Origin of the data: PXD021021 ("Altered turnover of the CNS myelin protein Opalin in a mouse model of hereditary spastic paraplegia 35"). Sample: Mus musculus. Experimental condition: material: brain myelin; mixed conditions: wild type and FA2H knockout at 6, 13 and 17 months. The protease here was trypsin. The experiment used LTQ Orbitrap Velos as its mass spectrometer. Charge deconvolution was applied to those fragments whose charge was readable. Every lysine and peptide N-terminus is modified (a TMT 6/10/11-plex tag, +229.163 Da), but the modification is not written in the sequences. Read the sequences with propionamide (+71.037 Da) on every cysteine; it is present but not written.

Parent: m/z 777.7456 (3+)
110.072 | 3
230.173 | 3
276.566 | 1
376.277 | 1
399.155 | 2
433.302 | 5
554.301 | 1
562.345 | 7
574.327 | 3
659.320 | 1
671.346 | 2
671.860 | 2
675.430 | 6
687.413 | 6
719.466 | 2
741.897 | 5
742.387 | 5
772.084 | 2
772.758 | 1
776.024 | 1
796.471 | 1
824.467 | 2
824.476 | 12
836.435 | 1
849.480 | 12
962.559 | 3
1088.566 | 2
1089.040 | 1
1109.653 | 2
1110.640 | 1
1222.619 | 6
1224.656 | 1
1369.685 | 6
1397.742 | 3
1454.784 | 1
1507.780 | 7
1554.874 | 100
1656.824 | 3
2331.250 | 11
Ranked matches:
  CGIIHPGEDFLCLEGK 50%
  CGILHPGEDFLCLEGK 50%
The sequence fits with Ile and with Leu.
Neutral mass: 2330.215 Da
Ion assignments (first sequence):
- y5, 849.480
- parent, 2331.250
- y11, 1507.780
- y3, 562.345
- y4, 675.430
- b9, 1222.619
- b4, 687.413
- b10, 1369.685
- y2, 433.302
- b11 2+, 741.897
- b12, 1656.824
- imm(H), 110.072
- y6, 962.559
- intact tag, 230.173
- b3, 574.327
- parent-NH3 3+, 772.084
- internal PGED, 399.155
- b5, 824.467
- b8 2+, 554.301
- y1, 376.277
- y8, 1224.656